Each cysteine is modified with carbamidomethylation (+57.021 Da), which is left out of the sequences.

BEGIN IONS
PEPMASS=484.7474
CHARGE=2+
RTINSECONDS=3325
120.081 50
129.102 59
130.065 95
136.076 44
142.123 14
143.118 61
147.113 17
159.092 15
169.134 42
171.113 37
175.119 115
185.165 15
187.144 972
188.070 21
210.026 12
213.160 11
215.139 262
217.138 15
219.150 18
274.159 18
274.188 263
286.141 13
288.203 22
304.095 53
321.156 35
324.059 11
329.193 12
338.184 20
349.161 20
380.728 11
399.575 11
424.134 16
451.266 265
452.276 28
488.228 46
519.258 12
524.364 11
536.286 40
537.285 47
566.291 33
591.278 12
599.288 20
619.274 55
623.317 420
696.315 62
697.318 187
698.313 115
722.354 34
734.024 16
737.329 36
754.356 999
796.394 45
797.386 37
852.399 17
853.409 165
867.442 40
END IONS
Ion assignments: 175.12 -> y_1 +R; 338.18 -> y_2 +Y; 451.27 -> y_3 +L; 566.29 -> y_4 +D; 623.32 -> y_5 +G; 754.36 -> y_6 +M; 867.44 -> y_7 +L; 215.14 -> b_2 +TL; 321.16 -> y_2-NH3; 737.33 -> y_6-NH3; 187.14 -> a_2; 286.14 -> int. GDL; 304.10 -> int. MGD; 136.08 -> imm(Y)
Call: TLMGDLYR, probability 99%
Chemical formula: C42H69N11O13S
Bond coverage: 7 of 7
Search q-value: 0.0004
Measured neutral mass: 967.480 Da
Order not fixed by the main ion series: none

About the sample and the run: Proteins were digested with trypsin. Instrument used: Q Exactive. Fragmentation used: HCD.